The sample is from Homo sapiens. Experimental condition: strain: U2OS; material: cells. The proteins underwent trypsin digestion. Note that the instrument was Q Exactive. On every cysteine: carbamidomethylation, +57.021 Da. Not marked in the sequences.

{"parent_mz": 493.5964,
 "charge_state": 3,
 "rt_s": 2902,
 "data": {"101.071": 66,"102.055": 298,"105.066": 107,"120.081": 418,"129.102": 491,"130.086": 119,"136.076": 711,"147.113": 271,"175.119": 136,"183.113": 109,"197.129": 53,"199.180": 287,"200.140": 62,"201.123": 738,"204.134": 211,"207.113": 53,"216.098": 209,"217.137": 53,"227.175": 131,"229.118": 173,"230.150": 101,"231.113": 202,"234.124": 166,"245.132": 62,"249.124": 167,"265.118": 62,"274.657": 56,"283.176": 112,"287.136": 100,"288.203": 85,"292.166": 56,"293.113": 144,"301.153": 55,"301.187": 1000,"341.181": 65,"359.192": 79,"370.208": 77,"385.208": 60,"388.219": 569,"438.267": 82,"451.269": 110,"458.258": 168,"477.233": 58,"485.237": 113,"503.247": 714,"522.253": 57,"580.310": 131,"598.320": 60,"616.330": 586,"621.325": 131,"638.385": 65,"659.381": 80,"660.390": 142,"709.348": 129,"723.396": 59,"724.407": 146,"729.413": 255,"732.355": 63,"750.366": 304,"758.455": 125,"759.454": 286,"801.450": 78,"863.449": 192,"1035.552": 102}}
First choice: TKEVYELLDSPGK (99%)
Modified residues: none | Formula: C66H107N15O23 | Calculated monoisotopic mass: 1477.7664 Da | Error: +0.6 ppm | Intensity explained: 68% | Bonds covered: 11 of 12 | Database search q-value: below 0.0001 | Protein: Bifunctional phosphoribosylaminoimidazole carboxylase/phosphoribosylaminoimidazole succinocarboxamide synthetase (PAICS, P22234) | Protein positions: 18-30 | Taxon: Homo sapiens | Precursor neutral mass: 1477.767 Da
Annotation: y1 = 147.113, y2 = 204.134, y3 = 301.187, y4 = 388.219, y5 = 503.247, y6 = 616.330, y7 = 729.413, b2 = 230.150, b3 = 359.192, b4 = 458.258, b5 = 621.325, b6 = 750.366, b7 = 863.449, y1-H2O = 129.102, y1-NH3 = 130.086, y3-H2O = 283.176, y4-H2O = 370.208, y5-H2O = 485.237, y6-H2O = 598.320, b3-H2O = 341.181, b6-H2O = 732.355, int. LL-CO = 199.180, int. EV-CO = 201.123, int. LL = 227.175, int. EV = 229.118, int. YE-CO = 265.118, int. YE = 293.113, Imm-E = 102.055, Imm-Y = 136.076